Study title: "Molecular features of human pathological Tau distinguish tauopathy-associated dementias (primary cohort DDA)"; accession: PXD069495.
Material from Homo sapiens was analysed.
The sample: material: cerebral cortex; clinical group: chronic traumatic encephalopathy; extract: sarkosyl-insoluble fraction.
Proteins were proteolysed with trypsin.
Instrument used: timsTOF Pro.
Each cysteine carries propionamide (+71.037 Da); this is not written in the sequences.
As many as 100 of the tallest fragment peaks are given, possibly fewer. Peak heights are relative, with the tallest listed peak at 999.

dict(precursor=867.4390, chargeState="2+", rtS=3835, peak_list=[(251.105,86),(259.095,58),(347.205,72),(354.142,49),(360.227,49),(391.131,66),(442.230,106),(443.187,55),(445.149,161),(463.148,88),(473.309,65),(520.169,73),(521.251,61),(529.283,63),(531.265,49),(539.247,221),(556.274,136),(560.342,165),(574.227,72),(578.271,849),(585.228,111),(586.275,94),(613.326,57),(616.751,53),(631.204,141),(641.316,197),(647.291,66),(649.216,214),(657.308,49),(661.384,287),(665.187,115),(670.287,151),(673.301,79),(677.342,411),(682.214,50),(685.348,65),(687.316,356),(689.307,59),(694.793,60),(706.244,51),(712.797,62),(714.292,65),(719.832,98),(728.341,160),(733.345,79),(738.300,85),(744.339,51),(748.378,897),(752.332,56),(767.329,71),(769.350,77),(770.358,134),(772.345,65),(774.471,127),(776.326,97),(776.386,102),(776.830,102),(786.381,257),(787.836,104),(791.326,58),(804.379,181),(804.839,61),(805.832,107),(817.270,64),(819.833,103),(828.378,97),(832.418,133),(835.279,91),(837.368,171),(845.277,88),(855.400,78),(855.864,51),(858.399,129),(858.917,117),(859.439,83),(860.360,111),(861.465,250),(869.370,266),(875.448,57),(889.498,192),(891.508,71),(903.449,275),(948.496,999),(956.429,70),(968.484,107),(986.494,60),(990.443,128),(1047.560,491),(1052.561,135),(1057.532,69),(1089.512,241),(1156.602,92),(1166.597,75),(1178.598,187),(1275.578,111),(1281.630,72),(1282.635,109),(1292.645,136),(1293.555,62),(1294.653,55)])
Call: IAEQNMVSIAVGCATR [very high, 99%]
Monoisotopic mass: 1732.8600 Da; Precursor error: +2.0 ppm; Matched intensity: 45%; Backbone bonds with an ion: 10 of 15; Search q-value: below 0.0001; Source protein: Transketolase (TKT, P29401); Species: Homo sapiens
Ion assignments: 347.205 y3, 442.230 b4, 443.187 internal AEQN, 521.251 y4, 539.247 b5-17, 556.274 b5, 578.271 y5, 670.287 b6-17, 677.342 y6, 687.316 b6, 748.378 y7, 769.350 b7-17, 786.381 b7, 855.400 b8-18, 858.917 precursor-17^2, 861.465 y8, 948.496 y9, 968.484 b9-18, 986.494 b9, 1047.560 y10, 1057.532 b10, 1156.602 b11, 1178.598 y11, 1292.645 y12